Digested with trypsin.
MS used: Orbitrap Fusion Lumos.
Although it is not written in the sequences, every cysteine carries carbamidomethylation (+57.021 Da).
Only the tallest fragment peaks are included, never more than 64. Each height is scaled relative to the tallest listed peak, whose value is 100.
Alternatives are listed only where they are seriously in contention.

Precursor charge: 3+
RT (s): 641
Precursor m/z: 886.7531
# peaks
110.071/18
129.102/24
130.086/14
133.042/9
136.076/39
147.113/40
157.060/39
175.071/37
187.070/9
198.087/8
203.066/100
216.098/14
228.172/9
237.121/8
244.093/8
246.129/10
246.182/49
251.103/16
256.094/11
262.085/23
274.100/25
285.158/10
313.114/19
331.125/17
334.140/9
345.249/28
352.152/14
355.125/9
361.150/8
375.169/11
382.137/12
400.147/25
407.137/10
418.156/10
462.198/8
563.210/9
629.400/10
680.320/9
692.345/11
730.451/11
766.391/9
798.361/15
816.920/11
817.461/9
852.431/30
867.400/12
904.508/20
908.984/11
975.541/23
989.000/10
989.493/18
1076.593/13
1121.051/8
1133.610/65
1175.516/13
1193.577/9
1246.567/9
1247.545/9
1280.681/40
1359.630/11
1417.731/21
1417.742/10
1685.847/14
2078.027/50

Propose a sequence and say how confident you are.
SDAGSYTCIATNHFGTASSTGNLVVK
ID confidence: confident, 99%

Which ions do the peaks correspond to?
- 110.071: Imm-H
- 129.102: y1-H2O
- 130.086: y1-NH3
- 133.042: Imm-C(cam)
- 136.076: Imm-Y
- 147.113: y1
- 175.071: a2
- 187.070: internal-DA
- 198.087: internal-TN-H2O
- 203.066: b2
- 216.098: internal-TN
- 228.172: y2-H2O
- 244.093: internal-DAG
- 246.182: y2
- 251.103: internal-SY
- 256.094: b3-H2O
- 262.085: internal-TC
- 274.100: b3
- 313.114: b4-H2O
- 331.125: b4
- 334.140: internal-SYT-H2O
- 345.249: y3
- 352.152: internal-SYT
- 375.169: internal-TCI
- 400.147: b5-H2O
- 418.156: b5
- 563.210: b6-H2O
- 629.400: y6
- 730.451: y7
- 766.391: y15²⁺
- 816.920: y16²⁺
- 852.431: y17²⁺
- 904.508: y9
- 908.984: y18²⁺
- 975.541: y10
- 989.000: y19²⁺
- 989.493: y19²⁺ M+1
- 1076.593: y11
- 1121.051: y21²⁺
- 1133.610: y12
- 1280.681: y13
- 1417.742: y14
- 1685.847: y17-H2O
- 2078.027: y20

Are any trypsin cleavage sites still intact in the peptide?
None present.

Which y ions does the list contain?
y1, y2, y3, y6, y7, y9, y10, y11, y12, y13, y14, y15, y16, y17, y18, y19, y20 and y21.

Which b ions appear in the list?
b2, b3, b4 and b5.

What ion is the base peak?
m/z 203.066 = b2; the first 2 residues (SD), charge 1+.